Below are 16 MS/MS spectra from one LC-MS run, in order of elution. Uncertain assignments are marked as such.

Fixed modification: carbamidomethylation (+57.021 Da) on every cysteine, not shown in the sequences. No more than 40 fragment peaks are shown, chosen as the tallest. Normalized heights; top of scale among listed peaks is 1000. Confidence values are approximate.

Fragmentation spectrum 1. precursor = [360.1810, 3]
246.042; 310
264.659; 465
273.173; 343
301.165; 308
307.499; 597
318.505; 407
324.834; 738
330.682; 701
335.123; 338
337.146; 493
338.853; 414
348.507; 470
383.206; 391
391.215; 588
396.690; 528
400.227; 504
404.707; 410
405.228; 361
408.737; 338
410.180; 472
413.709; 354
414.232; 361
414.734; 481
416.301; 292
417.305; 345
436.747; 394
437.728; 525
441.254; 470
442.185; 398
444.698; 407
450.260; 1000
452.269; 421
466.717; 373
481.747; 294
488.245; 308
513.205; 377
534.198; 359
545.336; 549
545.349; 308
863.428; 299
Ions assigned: 264.659 [y4-NH3(2+)] | 273.173 [y4(2+)] | 330.682 [y5(2+)] | 400.227 [y6-NH3(2+)] | 408.737 [y6(2+)] | 416.301 [y3] | 466.717 [b7(2+)] | 534.198 [b4] | 545.336 [y4]
Proposed sequence: DM[+15.9949]RDELRK (0.99)
Precursor mass error: -2.3 ppm | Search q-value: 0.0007

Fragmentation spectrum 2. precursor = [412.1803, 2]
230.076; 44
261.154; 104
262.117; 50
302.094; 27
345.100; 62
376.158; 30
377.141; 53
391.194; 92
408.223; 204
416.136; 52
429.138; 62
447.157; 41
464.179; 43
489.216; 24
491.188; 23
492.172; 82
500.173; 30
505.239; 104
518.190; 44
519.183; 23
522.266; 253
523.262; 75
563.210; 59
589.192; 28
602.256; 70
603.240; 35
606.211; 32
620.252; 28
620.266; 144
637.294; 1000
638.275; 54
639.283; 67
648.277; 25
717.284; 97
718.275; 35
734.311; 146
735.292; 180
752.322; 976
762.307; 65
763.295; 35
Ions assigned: 230.076 [b3] | 261.154 [y3] | 345.100 [b4] | 391.194 [y4-NH3] | 408.223 [y4] | 416.136 [b5] | 563.210 [b6]
Proposed sequence: DGGDAFGGK (0.90)
Precursor mass error: -5.8 ppm | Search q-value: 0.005

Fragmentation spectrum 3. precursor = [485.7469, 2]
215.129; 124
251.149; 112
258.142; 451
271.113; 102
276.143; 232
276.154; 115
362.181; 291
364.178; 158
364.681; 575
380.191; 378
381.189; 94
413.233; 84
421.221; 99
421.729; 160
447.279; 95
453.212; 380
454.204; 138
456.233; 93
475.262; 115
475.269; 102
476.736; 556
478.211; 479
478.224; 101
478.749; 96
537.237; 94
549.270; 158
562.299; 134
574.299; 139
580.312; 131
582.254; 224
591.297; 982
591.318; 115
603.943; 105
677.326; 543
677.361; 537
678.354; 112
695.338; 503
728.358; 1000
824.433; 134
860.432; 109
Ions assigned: 251.149 [IH internal] | 258.142 [y2-H2O] | 276.154 [y2] | 362.181 [b3-H2O] | 364.681 [y6(2+)] | 380.191 [b3] | 421.221 [y7(2+)] | 475.269 [b4-H2O] | 476.736 [p-H2O(2+)] | 478.211 [y4] | 562.299 [b5-H2O] | 580.312 [b5] | 591.297 [y5] | 677.326 [b6-H2O] | 695.338 [b6] | 728.358 [y6]
Proposed sequence: EIHISDEK (0.99)
Precursor mass error: +2.6 ppm | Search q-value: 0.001

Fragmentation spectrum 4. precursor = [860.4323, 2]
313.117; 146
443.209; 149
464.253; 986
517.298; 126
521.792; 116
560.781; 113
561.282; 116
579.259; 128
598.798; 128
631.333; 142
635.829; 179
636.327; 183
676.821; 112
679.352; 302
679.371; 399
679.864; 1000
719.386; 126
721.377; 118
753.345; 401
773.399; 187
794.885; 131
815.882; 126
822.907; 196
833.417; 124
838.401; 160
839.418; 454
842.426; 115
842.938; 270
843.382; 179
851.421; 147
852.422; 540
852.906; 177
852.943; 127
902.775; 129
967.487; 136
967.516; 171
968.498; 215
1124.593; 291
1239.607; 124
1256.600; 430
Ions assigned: 464.253 [y4] | 579.259 [b6-H2O] | 679.352 [y13(2+)] | 721.377 [y14-NH3(2+)] | 753.345 [b8] | 773.399 [y15(2+)] | 851.421 [p-H2O(2+)] | 852.422 [b9] | 967.516 [y9] | 1256.600 [b13]
Proposed sequence: SSSTPHGVVTTTTPYGK (0.90)
Precursor mass error: +1.5 ppm | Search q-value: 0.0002

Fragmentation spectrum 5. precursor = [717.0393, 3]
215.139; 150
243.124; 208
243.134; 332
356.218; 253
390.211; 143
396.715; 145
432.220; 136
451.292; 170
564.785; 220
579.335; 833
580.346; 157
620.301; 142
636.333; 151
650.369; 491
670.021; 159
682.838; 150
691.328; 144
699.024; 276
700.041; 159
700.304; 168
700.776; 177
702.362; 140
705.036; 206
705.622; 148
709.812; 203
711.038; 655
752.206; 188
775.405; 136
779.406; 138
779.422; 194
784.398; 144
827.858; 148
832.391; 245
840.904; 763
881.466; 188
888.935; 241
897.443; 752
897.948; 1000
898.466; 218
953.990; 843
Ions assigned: 215.139 [a2] | 243.134 [b2] | 356.218 [b3] | 390.211 [y7(2+)] | 432.220 [y8-NH3(2+)] | 451.292 [b4-H2O] | 579.335 [y5] | 636.333 [y17(3+)] | 650.369 [y6] | 711.038 [p-H2O(3+)] | 779.422 [y7] | 832.391 [y15-NH3(2+)] | 840.904 [y15(2+)] | 888.935 [y16-NH3(2+)] | 897.443 [y16(2+)] | 897.948 [y16(2+) 13C] | 953.990 [y17(2+)]
Proposed sequence: EILINQREEGSTEAPLGHR (0.90)
Precursor mass error: +1.7 ppm | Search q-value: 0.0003

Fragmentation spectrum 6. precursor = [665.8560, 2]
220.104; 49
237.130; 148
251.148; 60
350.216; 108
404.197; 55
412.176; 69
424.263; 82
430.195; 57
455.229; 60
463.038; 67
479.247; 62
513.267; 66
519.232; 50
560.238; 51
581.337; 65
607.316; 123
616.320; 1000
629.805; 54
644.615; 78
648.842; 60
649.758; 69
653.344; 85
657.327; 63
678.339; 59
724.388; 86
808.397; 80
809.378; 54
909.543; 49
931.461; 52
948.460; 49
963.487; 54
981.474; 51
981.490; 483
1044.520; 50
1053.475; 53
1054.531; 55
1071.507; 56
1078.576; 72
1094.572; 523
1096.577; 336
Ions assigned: 237.130 [b2] | 251.148 [HL internal] | 350.216 [b3] | 404.197 [b7(2+)] | 607.316 [b5] | 616.320 [y10(2+)] | 653.344 [y5] | 724.388 [y6] | 963.487 [y8-H2O] | 981.490 [y8] | 1071.507 [b9] | 1094.572 [y9]
Proposed sequence: VHLEQAETYLK (0.99)
Precursor mass error: +3.4 ppm | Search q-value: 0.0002

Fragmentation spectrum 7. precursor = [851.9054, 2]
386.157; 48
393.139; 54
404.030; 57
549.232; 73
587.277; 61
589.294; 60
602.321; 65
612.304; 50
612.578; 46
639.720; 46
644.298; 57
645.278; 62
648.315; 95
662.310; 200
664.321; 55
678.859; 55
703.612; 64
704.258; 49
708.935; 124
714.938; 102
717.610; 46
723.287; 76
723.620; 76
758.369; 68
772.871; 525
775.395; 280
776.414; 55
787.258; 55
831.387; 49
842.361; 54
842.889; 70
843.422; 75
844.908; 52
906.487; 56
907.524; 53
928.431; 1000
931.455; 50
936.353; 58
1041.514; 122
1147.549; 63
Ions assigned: 393.139 [NDY internal] | 549.232 [b5] | 644.298 [b6-H2O] | 645.278 [b6-NH3] | 662.310 [b6] | 758.369 [b7-NH3] | 775.395 [b7] | 831.387 [y7] | 928.431 [y8] | 1041.514 [y9]
Proposed sequence: GVNDYIIPQGCQNPK (0.90)
Precursor mass error: -10.7 ppm | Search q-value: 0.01

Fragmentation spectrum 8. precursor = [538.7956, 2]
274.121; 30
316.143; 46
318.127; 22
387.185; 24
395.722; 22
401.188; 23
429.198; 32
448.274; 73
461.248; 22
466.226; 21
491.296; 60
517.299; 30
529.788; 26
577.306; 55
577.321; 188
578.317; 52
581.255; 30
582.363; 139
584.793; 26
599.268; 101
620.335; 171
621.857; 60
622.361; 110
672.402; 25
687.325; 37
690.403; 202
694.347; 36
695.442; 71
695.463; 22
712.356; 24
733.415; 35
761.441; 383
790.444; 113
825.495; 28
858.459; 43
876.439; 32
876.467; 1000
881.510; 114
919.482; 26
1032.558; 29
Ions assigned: 318.127 [EST internal] | 387.185 [b4] | 429.198 [DAIE internal] | 448.274 [y4] | 529.788 [p-H2O(2+)] | 577.321 [y5] | 672.402 [y6-H2O] | 690.403 [y6] | 761.441 [y7] | 858.459 [y8-H2O] | 876.467 [y8]
Proposed sequence: SIDAIESTIK (0.99)
Precursor mass error: +0.5 ppm | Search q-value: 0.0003

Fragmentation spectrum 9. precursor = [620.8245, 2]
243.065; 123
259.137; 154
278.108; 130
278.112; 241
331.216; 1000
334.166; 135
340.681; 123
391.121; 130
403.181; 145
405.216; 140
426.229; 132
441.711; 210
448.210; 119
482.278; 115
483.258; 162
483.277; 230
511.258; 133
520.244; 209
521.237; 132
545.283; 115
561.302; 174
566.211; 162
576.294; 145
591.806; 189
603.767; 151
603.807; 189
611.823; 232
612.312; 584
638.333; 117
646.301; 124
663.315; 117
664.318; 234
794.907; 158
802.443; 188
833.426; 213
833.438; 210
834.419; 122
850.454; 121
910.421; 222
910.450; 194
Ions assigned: 278.112 [b2] | 331.216 [y2] | 340.681 [y5(2+)] | 482.278 [y8(2+)] | 561.302 [b5] | 576.294 [y4-NH3] | 611.823 [p-H2O(2+)] | 612.312 [p-NH3(2+)] | 663.315 [y5-NH3] | 833.426 [y7-NH3] | 850.454 [y7] | 910.421 [b8]
Proposed sequence: YNIGLSFDRR (0.90)
Precursor mass error: -1.3 ppm | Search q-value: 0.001

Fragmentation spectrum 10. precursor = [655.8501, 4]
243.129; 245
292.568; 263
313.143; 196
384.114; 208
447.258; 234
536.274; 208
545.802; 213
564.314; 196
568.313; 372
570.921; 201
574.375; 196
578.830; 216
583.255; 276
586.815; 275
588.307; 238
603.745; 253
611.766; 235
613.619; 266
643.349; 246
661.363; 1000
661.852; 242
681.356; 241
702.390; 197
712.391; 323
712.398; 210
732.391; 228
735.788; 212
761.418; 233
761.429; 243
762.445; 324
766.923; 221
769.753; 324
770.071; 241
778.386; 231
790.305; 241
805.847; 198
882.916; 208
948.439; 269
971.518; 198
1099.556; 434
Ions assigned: 574.375 [y4] | 661.363 [y11(2+)] | 761.429 [y13(2+)] | 1099.556 [b9]
Proposed sequence: FGYKPITYEVTPVEGVHEIWKK (0.60)

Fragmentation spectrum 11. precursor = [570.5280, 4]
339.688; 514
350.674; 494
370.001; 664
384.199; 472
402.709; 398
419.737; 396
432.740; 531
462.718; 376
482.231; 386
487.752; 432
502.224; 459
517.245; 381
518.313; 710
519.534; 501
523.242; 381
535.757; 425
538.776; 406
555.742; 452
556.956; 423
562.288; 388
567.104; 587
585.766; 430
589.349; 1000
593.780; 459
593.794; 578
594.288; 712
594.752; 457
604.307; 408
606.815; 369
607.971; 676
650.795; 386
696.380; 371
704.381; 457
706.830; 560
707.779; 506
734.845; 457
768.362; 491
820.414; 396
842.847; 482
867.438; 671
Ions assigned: 482.231 [b4] | 518.313 [y4] | 589.349 [y5] | 593.780 [b10(2+)] | 704.381 [y6] | 706.830 [b12(2+)] | 820.414 [b7-NH3] | 867.438 [y7]
Proposed sequence: HTKDELIAMM[+15.9949]PEYDAMIVR (0.45); alternatively HTKDELIAM[+15.9949]MPEYDAMIVR (0.45)

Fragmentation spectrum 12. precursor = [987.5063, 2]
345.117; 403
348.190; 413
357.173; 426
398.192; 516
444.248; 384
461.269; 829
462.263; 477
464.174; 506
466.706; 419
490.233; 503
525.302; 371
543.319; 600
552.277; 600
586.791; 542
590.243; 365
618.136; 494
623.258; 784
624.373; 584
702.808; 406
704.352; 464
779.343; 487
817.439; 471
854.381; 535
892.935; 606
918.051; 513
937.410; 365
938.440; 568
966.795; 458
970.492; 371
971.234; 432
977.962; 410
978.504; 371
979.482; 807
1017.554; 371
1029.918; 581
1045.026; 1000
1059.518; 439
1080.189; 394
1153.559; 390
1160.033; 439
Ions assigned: 348.190 [y4] | 357.173 [LNE internal] | 444.248 [y5-NH3] | 461.269 [y5] | 552.277 [b5] | 704.352 [y7] | 817.439 [y8] | 892.935 [y17-NH3(2+)] | 978.504 [p-H2O(2+)] | 1017.554 [y10]
Proposed sequence: ATEHLNSFGSILNEIGSGK (0.90)
Precursor mass error: +6.4 ppm | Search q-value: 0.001

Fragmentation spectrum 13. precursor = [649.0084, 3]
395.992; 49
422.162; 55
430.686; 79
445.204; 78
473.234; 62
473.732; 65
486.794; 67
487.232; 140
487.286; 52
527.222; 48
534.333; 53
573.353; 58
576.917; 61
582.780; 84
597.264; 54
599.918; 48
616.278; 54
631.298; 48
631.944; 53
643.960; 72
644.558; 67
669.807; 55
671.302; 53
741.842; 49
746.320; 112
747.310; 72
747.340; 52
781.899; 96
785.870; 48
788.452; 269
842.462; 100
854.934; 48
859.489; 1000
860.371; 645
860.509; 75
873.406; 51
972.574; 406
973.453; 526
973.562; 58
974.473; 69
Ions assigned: 430.686 [b7(2+)] | 486.794 [y9(2+)] | 487.232 [b8(2+)] | 534.333 [y10-H2O(2+)] | 746.320 [b6] | 788.452 [y7] | 842.462 [y8-NH3] | 859.489 [y8] | 860.371 [b7] | 972.574 [y9] | 973.453 [b8]
Proposed sequence: FHDQAFNIIANTEILAK (0.90)
Precursor mass error: -3.7 ppm | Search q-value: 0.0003

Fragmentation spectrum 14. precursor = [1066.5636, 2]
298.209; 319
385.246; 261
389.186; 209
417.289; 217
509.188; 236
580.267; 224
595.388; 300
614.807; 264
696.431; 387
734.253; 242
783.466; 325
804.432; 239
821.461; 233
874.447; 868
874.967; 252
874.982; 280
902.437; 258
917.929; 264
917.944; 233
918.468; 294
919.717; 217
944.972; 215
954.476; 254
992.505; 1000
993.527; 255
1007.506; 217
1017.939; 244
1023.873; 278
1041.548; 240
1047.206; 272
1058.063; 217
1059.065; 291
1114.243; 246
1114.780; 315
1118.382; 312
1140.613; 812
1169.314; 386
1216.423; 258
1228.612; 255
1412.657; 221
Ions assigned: 298.209 [b3] | 385.246 [b4] | 595.388 [b6] | 696.431 [b7] | 783.466 [b8] | 874.447 [y16(2+)] | 917.944 [y17(2+)] | 918.468 [y8-NH3] | 944.972 [y18-NH3(2+)] | 992.505 [y9] | 1041.548 [b10] | 1058.063 [p-NH3(2+)] | 1140.613 [b11]
Proposed sequence: LLASPLTSEEVGDEFQLGVK (0.90)
Precursor mass error: +3.6 ppm | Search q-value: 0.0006

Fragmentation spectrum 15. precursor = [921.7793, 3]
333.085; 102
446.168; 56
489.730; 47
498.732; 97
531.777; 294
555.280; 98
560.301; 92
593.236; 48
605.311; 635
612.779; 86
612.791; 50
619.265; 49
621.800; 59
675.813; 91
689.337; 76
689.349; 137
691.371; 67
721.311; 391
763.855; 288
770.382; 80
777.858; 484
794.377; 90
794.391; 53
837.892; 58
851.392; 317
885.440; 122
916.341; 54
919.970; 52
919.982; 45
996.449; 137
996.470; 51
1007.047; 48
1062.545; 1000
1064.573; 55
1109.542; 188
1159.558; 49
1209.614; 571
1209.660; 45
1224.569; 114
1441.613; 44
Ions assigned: 333.085 [DCG internal] | 446.168 [IDCG internal] | 489.730 [b9-H2O(2+)] | 498.732 [b9(2+)] | 531.777 [y9(2+)] | 555.280 [b10(2+)] | 560.301 [y5] | 605.311 [y10(2+)] | 612.791 [b11(2+)] | 689.349 [y6] | 721.311 [b13(2+)] | 770.382 [y13(2+)] | 777.858 [b14(2+)] | 794.377 [b7] | 851.392 [b15(2+)] | 919.970 [y16(2+)] | 996.449 [b9] | 1062.545 [y9] | 1109.542 [b10] | 1209.614 [y10] | 1224.569 [b11] | 1441.613 [b13]
Proposed sequence: DTIQHAQMAIDCGIFPLYEIENGK (0.90)
Precursor mass error: +4.2 ppm | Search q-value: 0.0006

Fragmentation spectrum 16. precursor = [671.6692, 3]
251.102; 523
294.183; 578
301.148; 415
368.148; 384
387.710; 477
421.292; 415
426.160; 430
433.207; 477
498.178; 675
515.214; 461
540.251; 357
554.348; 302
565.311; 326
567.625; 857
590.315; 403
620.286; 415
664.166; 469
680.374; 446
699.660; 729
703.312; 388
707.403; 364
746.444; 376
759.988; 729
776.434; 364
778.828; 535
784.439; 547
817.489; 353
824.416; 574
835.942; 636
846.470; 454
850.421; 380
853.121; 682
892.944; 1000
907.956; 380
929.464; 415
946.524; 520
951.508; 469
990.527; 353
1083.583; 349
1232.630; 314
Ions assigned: 294.183 [y2] | 680.374 [y11(2+)] | 746.444 [y6] | 817.489 [y7] | 892.944 [y14(2+)] | 946.524 [y8] | 1083.583 [y9]
Proposed sequence: DIDYFIYHEAPLIEFK (0.90)
Precursor mass error: -3.7 ppm | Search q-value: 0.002

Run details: The biological source of the sample is Candidatus Lokiarchaeum ossiferum. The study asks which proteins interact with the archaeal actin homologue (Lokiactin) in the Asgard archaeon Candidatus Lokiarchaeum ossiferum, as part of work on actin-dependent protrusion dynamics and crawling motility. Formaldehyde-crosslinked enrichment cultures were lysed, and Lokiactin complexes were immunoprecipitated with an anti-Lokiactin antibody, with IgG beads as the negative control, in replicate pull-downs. Recorded for this sample: material: formaldehyde-crosslinked cell lysate; treatment: anti-Lokiactin antibody pull-down; extract: immunoprecipitation, on-bead digest. Digestion protease: trypsin. Spectrometer: timsTOF HT.